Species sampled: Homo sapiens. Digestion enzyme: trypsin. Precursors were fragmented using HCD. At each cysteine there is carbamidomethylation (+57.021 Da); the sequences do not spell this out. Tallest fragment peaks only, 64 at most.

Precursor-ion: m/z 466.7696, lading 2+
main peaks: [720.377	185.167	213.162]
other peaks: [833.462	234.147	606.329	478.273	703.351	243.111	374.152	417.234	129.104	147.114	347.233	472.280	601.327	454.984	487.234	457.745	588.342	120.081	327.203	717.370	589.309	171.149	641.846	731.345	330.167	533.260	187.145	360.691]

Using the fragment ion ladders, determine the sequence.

Charge 2+ and m/z 466.7696 put the neutral mass of the precursor at 931.525 Da.

With water plus a proton (19.018) as the starting point, the y ladder from the C-terminus reads:
y1 147.114: +128.096 = K
y2 234.147: +87.033 = S
y3 347.233: +113.086 = L/I
y4 478.273: +131.040 = M
y5 606.329: +128.056 = Q
y6 720.377: +114.048 = N
y7 833.462: +113.085 = L/I
The whole peptide (MH+) lies 99.07 above the last y ion, matching V

The b ladder begins at 1.007 (a proton) and is read from the N-terminus:
b2 213.162: +212.155 = a gap (could be L/I + V, in either order)
b3 327.203: +114.041 = N

Record: peptide VINQMLSK, matched; mass 931.516 Da, calculated. The steps do not tell L from I, so the letters chosen there are not shown by the ladders.

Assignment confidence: 0.99
Assigned peaks:
| m/z | ion |
|---|---|
| 147.114 | y1 |
| 234.147 | y2 |
| 347.233 | y3 |
| 478.273 | y4 |
| 606.329 | y5 |
| 720.377 | y6 |
| 360.691 | y6++ |
| 833.462 | y7 |
| 417.234 | y7++ |
| 213.162 | b2 |
| 327.203 | b3 |
| 129.104 | y1-H2O |
| 589.309 | y5-NH3 |
| 703.351 | y6-NH3 |
| 185.167 | a2 |
| 243.111 | internal-NQ |
| 374.152 | internal-NQM |
| 487.234 | internal-INQM |